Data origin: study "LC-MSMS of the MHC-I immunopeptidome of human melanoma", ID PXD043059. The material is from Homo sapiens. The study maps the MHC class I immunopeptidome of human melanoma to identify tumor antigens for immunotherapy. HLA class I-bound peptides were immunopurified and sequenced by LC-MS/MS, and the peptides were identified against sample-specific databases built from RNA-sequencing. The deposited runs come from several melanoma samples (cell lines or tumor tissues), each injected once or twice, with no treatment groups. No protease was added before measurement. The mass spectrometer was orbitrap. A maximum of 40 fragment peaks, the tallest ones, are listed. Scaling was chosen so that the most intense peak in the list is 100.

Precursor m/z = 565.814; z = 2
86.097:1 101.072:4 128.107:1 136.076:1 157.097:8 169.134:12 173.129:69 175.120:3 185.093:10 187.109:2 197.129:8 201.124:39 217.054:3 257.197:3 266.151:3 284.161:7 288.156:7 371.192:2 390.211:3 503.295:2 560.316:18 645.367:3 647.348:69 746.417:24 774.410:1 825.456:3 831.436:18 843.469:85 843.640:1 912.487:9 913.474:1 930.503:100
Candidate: TVSPVSGINTR
Est. probability: 0.99
Molecular formula: C47H83N15O17
Calculated mass: 1129.6091 Da
Share of listed intensity explained: 93%
Bond coverage: 8 of 10
Protein: Spindle and centriole-associated protein 1 (SPICE1, Q8N0Z3)
Protein's organism: Homo sapiens
Fragment ions:
86.097 immonium L/I
157.097 internal SP-CO
169.134 internal PV-CO
173.129 a2+
175.120 y1+
185.093 internal SP
187.109 internal VS
197.129 internal PV
201.124 b2+
266.151 internal VSP-H2O
284.161 internal VSP
288.156 b3+
371.192 internal SPVS
390.211 y3+
503.295 y4+
560.316 y5+
647.348 y6+
746.417 y7+
825.456 y8-H2O+
843.469 y8+
912.487 y9-H2O+
913.474 y9-NH3+
930.503 y9+